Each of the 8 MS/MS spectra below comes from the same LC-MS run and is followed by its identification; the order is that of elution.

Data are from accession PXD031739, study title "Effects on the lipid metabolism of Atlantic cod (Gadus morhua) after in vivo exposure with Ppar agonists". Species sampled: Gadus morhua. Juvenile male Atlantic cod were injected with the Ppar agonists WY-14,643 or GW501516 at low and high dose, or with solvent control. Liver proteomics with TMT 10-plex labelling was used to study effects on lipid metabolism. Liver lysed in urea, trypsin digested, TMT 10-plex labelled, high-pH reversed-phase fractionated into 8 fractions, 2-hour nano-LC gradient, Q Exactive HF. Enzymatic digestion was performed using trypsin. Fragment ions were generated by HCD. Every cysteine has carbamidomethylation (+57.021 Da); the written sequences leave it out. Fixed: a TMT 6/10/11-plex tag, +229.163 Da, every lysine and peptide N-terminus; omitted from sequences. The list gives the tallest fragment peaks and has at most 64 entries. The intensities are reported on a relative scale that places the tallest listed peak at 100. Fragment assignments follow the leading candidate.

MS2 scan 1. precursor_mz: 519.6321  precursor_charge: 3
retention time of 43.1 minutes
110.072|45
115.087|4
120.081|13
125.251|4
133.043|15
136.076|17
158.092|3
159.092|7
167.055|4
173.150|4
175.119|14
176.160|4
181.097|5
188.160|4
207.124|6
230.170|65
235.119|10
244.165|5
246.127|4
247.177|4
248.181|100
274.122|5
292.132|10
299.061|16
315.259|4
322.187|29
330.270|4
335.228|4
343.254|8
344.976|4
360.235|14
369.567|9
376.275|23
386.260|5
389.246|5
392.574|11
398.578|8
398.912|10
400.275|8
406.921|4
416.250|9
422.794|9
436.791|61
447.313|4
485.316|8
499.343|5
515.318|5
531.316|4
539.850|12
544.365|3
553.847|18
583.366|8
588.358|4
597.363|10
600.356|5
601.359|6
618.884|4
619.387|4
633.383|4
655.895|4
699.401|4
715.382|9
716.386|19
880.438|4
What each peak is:
| m/z | ion |
|---|---|
| 110.072 | imm(H) |
| 133.043 | imm(C(cam)) |
| 159.092 | imm(W) |
| 230.170 | intact tag |
| 274.122 | y2-H2O |
| 292.132 | y2 |
| 416.250 | b1 |
| 436.791 | b3++ |
| 485.316 | b4++ |
| 515.318 | b2 |
| 553.847 | b5++ |
| 588.358 | b6-H2O++ |
| 597.363 | b6++ |
Match: WVKPHSACL with an M+1 precursor
ID confidence: 99%

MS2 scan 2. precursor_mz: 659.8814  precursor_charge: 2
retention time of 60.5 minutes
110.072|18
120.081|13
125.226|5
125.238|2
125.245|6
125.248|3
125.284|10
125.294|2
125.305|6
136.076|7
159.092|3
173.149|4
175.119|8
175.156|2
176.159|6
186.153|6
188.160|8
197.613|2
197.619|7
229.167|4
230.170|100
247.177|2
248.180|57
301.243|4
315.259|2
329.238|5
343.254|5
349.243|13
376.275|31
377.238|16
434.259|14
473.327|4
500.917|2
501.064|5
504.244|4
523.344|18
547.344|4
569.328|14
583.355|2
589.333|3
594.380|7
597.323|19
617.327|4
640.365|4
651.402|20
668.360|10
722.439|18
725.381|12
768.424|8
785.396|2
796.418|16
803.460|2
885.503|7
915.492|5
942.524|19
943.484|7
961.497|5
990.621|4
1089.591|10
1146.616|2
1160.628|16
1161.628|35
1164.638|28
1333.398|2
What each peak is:
| m/z | ion |
|---|---|
| 120.081 | imm(F) |
| 136.076 | imm(Y) |
| 230.170 | intact tag |
| 349.243 | a1 |
| 376.275 | y1 |
| 377.238 | b1 |
| 434.259 | b2 |
| 523.344 | y2 |
| 569.328 | a3 |
| 594.380 | y3 |
| 597.323 | b3 |
| 640.365 | a4 |
| 651.402 | y4 |
| 668.360 | b4 |
| 722.439 | y5 |
| 725.381 | b5 |
| 768.424 | a6 |
| 796.418 | b6 |
| 885.503 | y6 |
| 915.492 | a7 |
| 942.524 | y7 |
| 943.484 | b7 |
Match: FGYAGAFK
ID confidence: 99%

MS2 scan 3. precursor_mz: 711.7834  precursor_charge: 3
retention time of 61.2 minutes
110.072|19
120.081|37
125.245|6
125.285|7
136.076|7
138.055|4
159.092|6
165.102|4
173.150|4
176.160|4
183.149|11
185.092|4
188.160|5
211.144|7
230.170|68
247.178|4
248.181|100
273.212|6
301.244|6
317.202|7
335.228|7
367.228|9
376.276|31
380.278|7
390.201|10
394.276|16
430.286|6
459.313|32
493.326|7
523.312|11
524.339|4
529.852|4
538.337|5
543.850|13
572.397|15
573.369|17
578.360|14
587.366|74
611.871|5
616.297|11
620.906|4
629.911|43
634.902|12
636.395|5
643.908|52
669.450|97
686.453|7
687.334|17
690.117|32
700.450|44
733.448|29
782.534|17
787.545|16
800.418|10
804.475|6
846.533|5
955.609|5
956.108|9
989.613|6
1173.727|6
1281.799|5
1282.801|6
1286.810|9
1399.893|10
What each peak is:
| m/z | ion |
|---|---|
| 230.170 | intact tag |
| 317.202 | b1 |
| 335.228 | y4-CH4SO++ |
| 367.228 | y4++ |
| 376.276 | y1 |
| 394.276 | b3++ |
| 430.286 | b2 |
| 459.313 | y2-CH4SO |
| 493.326 | b5++ |
| 523.312 | y2 |
| 543.850 | b6++ |
| 572.397 | y3-CH4SO |
| 578.360 | b7-H2O++ |
| 587.366 | b7++ |
| 634.902 | b8-H2O++ |
| 636.395 | y3 |
| 643.908 | b8++ |
| 669.450 | y4-CH4SO |
| 690.117 | precursor-CH4SO+++ |
| 700.450 | b9++ |
| 733.448 | y4 |
| 782.534 | y5-CH4SO |
| 787.545 | b3 |
| 846.533 | y5 |
| 1173.727 | b7 |
| 1281.799 | y10-CH4SO |
| 1282.801 | y10-CH4SO isotope |
| 1286.810 | b8 |
| 1399.893 | b9 |
Match: SLKPTTSILPLM[Oxidation]K with an M+1 precursor
ID confidence: 99%

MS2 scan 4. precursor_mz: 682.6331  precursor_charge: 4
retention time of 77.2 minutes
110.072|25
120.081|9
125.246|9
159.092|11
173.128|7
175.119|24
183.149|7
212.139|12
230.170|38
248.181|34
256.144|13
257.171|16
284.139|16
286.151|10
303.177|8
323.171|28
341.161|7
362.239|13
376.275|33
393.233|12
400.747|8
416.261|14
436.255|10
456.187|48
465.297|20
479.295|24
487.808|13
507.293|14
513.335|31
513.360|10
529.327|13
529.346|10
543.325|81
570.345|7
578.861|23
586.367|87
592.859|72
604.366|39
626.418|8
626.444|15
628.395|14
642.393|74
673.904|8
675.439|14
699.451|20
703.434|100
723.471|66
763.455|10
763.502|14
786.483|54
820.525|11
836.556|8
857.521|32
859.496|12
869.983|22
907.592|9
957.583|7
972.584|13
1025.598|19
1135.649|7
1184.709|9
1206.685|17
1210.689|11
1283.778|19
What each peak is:
| m/z | ion |
|---|---|
| 110.072 | imm(H) |
| 159.092 | imm(W) |
| 175.119 | y1 |
| 230.170 | intact tag |
| 256.144 | internal PW-CO |
| 284.139 | internal PW |
| 286.151 | y2-NH3 |
| 303.177 | y2 |
| 341.161 | internal PWG |
| 416.261 | y3 |
| 456.187 | internal PWGD |
| 479.295 | b7++ |
| 513.360 | b3 |
| 529.346 | y4 |
| 543.325 | b8++ |
| 586.367 | y5 |
| 592.859 | b9++ |
| 626.444 | b4 |
| 642.393 | b10++ |
| 699.451 | y6 |
| 763.502 | b5 |
| 786.483 | y7 |
| 820.525 | b6 |
| 857.521 | y8 |
| 869.983 | b14++ |
| 957.583 | b7 |
| 1184.709 | b9 |
| 1283.778 | b10 |
Match: IGLIHGHQVVPWGDMASLGLLQR with an M+1 precursor
ID confidence: 99%

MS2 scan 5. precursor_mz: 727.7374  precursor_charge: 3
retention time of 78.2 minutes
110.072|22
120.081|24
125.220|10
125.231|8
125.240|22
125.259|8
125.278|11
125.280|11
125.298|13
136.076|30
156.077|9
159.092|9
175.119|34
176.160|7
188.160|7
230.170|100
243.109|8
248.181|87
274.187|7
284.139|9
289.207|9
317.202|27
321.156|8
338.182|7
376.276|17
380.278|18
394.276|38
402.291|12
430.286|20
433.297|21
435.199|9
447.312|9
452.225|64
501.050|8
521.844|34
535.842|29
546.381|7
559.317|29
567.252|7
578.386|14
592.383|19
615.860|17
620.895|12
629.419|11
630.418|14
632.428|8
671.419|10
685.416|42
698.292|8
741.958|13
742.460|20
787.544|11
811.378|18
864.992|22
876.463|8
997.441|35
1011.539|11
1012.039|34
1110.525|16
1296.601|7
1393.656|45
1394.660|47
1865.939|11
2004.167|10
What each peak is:
| m/z | ion |
|---|---|
| 136.076 | imm(Y) |
| 159.092 | imm(W) |
| 175.119 | y1 |
| 230.170 | intact tag |
| 284.139 | internal PW |
| 289.207 | a1 |
| 317.202 | b1 |
| 321.156 | y2-NH3 |
| 338.182 | y2 |
| 394.276 | b3++ |
| 402.291 | a2 |
| 430.286 | b2 |
| 435.199 | y3-NH3 |
| 452.225 | y3 |
| 535.842 | b5++ |
| 567.252 | y4 |
| 592.383 | b6++ |
| 620.895 | b7++ |
| 685.416 | b8++ |
| 698.292 | y5 |
| 741.958 | b9++ |
| 742.460 | b9++ isotope |
| 787.544 | b3 |
| 811.378 | y6 |
| 864.992 | b11++ |
| 997.441 | y8 |
| 1110.525 | y9 |
| 1296.601 | y10 |
| 1393.656 | y11 |
| 1394.660 | y11 isotope |
Match: SIKPWLGELMDNYR with an M+1 precursor
ID confidence: 99%

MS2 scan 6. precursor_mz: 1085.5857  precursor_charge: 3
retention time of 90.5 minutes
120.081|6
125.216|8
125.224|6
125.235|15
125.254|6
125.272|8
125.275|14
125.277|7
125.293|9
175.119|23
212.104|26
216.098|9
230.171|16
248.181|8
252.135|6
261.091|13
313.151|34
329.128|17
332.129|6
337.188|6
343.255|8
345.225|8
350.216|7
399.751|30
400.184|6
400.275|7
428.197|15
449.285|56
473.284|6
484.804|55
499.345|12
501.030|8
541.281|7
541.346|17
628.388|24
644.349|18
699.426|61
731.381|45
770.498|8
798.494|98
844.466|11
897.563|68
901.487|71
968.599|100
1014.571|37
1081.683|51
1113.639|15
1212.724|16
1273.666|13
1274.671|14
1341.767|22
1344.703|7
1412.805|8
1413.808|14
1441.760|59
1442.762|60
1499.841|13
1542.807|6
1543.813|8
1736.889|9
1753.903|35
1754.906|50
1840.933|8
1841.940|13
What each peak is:
| m/z | ion |
|---|---|
| 175.119 | y1 |
| 212.104 | internal PN |
| 216.098 | internal NT |
| 230.171 | intact tag |
| 261.091 | internal ME |
| 313.151 | internal PNT |
| 329.128 | internal PAC |
| 332.129 | internal MEA |
| 343.255 | b1 |
| 345.225 | y3 |
| 400.184 | internal SPNT |
| 400.275 | b2 |
| 428.197 | internal PACV |
| 473.284 | y4 |
| 499.345 | b3 |
| 541.281 | internal PACVI |
| 628.388 | b4 |
| 644.349 | y6 |
| 699.426 | b5 |
| 731.381 | y7 |
| 770.498 | a6 |
| 798.494 | b6 |
| 844.466 | y8 |
| 897.563 | b7 |
| 901.487 | y9 |
| 968.599 | b8 |
| 1014.571 | y10 |
| 1081.683 | b9 |
| 1113.639 | y11 |
| 1212.724 | b10 |
| 1273.666 | y12 |
| 1274.671 | y12 isotope |
| 1341.767 | b11 |
| 1344.703 | y13 |
| 1412.805 | b12 |
| 1413.808 | b12 isotope |
| 1441.760 | y14 |
| 1442.762 | y14 isotope |
| 1499.841 | b13 |
| 1542.807 | y15 |
| 1543.813 | y15 isotope |
| 1736.889 | y17-NH3 |
| 1753.903 | y17 |
| 1754.906 | y17 isotope |
| 1840.933 | y18 |
| 1841.940 | y18 isotope |
Match: LGVEAVVALMEASPNTPACVIGLSGNQAVR with an M+2 precursor
ID confidence: 99%

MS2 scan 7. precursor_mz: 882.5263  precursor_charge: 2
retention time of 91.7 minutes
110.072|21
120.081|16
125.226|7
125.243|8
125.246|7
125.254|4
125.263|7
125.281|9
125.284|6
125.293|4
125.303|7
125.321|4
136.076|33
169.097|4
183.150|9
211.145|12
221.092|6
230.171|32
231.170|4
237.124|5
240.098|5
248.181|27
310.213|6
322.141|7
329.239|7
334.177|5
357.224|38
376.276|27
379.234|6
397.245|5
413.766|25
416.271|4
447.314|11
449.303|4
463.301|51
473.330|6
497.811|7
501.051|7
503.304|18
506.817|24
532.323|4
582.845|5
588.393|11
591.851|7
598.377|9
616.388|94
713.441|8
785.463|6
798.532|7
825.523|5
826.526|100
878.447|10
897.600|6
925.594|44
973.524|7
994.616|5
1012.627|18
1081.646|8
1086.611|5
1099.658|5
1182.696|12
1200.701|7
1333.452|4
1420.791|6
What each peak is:
| m/z | ion |
|---|---|
| 136.076 | imm(Y) |
| 183.150 | internal LP-CO |
| 211.145 | internal LP |
| 221.092 | internal YG |
| 230.171 | intact tag |
| 231.170 | y2 |
| 310.213 | internal PLV |
| 322.141 | internal TYG |
| 329.239 | b1 |
| 334.177 | internal YGL |
| 397.245 | internal PLVS |
| 416.271 | b2 |
| 503.304 | b3 |
| 588.393 | a4 |
| 598.377 | b4-H2O |
| 616.388 | b4 |
| 713.441 | b5 |
| 798.532 | a6 |
| 826.526 | b6 |
| 897.600 | a7 |
| 925.594 | b7 |
| 994.616 | b8-H2O |
| 1012.627 | b8 |
| 1081.646 | b9-H2O |
| 1099.658 | b9 |
| 1182.696 | b10-H2O |
| 1200.701 | b10 |
| 1420.791 | b12 |
Match: VSSLPLVSSTYGLVL
ID confidence: 90%

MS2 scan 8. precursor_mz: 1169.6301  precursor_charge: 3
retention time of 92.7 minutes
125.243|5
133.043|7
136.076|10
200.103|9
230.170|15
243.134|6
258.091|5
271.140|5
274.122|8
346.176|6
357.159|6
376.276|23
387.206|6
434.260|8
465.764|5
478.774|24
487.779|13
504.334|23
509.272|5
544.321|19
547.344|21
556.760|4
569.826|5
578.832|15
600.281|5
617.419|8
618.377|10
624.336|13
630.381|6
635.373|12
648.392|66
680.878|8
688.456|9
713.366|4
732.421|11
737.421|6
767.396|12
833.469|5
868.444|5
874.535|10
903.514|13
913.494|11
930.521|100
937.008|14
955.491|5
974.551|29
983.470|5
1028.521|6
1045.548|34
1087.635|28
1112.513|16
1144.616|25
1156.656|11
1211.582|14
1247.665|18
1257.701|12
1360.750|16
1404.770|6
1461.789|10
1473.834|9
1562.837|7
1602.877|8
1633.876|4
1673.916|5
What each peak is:
| m/z | ion |
|---|---|
| 133.043 | imm(C(cam)) |
| 200.103 | internal AQ |
| 230.170 | intact tag |
| 243.134 | internal LE |
| 271.140 | internal AQA |
| 274.122 | internal LC |
| 376.276 | y1 |
| 387.206 | internal LCL |
| 434.260 | b2 |
| 465.764 | y6++ |
| 504.334 | y2 |
| 547.344 | b3 |
| 600.281 | internal PGTALC |
| 618.377 | y3 |
| 630.381 | b4-H2O |
| 648.392 | b4 |
| 732.421 | y4 |
| 833.469 | y5 |
| 903.514 | b7 |
| 913.494 | y6-NH3 |
| 930.521 | y6 |
| 974.551 | b8 |
| 1028.521 | y7-NH3 |
| 1045.548 | y7 |
| 1087.635 | b9 |
| 1144.616 | y8 |
| 1247.665 | b10 |
| 1257.701 | y9 |
| 1360.750 | b11 |
| 1404.770 | y10 |
| 1461.789 | y11 |
| 1473.834 | b12 |
| 1562.837 | y12 |
| 1602.877 | b13 |
| 1633.876 | y13 |
| 1673.916 | b14 |
Match: GFITPGTALCLLEAQAATGFIVDPTNNQK with an M+1 precursor
ID confidence: 99%